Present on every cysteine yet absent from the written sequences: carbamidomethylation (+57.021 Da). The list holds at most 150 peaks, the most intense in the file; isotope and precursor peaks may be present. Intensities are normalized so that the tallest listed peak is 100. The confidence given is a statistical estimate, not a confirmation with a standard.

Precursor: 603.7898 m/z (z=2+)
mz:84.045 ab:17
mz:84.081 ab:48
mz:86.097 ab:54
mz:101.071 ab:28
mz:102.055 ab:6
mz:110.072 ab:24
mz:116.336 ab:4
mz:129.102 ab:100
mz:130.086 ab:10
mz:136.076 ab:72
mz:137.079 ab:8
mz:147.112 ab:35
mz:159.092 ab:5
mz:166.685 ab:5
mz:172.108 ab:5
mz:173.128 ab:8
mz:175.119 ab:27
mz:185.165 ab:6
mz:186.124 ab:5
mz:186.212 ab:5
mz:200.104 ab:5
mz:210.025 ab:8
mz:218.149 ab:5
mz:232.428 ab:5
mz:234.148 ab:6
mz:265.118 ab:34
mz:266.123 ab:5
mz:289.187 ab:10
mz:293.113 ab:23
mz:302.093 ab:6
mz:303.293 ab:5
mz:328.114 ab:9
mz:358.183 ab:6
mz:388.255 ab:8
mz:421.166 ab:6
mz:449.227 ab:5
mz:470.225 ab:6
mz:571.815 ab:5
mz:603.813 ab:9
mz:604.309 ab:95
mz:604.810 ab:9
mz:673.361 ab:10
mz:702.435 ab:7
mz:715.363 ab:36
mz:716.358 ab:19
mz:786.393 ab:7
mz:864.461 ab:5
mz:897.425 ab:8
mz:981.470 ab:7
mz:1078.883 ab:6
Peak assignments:
147.112 y1
218.149 y2
289.187 y3
388.255 y4
715.363 y7
358.183 y7^2
786.393 y8
293.113 b2
421.166 b3
129.102 y1-H2O
130.086 y1-NH3
897.425 y9-NH3
265.118 a2
328.114 int PDD
84.045 immonium E-H2O
84.081 immonium K-NH3
101.071 immonium Q
102.055 immonium E
136.076 immonium Y
137.079 immonium Y M+1
266.123 a2 M+1
Sequences that fit:
1. YEQAPDDVAAK, 90%
PTMs: none; Formula: C52H79N13O20; Calculated mass: 1205.5564 Da; Mass error: +7.1 ppm; Matched intensity: 57%; Neutral mass: 1205.565 Da

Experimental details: Sample details: organism: human gut metagenome; material: feces; clinical group: healthy; extract: protein fraction from sequential DNA/RNA/protein extraction, in-gel tryptic digest. Digestion of the proteins employed trypsin. Spectrometer: Q Exactive HF.